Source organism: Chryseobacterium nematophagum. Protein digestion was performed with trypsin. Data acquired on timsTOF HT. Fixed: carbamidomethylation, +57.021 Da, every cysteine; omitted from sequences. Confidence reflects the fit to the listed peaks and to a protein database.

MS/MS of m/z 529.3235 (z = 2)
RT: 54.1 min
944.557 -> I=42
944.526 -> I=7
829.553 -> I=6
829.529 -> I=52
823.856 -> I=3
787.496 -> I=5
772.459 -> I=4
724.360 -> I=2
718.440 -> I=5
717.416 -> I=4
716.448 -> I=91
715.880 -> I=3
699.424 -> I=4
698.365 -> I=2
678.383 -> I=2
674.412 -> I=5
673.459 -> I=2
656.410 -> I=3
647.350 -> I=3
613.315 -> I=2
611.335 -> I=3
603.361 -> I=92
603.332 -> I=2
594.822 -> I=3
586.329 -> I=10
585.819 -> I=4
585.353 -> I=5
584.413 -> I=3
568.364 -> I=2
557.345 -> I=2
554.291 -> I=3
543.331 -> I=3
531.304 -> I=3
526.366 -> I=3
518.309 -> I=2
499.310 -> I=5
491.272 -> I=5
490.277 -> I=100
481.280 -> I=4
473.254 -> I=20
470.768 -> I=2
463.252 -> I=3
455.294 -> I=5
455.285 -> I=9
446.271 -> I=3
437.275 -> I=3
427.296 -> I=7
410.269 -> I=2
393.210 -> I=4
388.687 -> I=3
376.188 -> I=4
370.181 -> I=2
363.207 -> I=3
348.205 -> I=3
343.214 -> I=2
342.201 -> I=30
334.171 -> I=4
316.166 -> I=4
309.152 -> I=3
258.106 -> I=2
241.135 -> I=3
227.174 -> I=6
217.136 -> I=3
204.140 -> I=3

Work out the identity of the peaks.
227.174 internal-II, 316.166 internal-PAF, 342.201 b(3), 437.275 b(4)-H2O, 455.285 b(4), 473.254 y(4)-NH3, 490.277 y(4), 586.329 y(5)-NH3, 603.361 y(5), 699.424 y(6)-NH3, 716.448 y(6), 829.529 y(7), 944.557 y(8)

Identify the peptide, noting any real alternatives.
LDIIIPAFR, high

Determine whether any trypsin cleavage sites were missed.
It has none.

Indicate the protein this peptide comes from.
DinB family protein (D1632_12825, A0A3M7L6W8), residues 9 to 17 (shared; other genes: 1).

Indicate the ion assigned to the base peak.
mz=490.277; ion=y(4); description=the last 4 residues (PAFR), charge 1+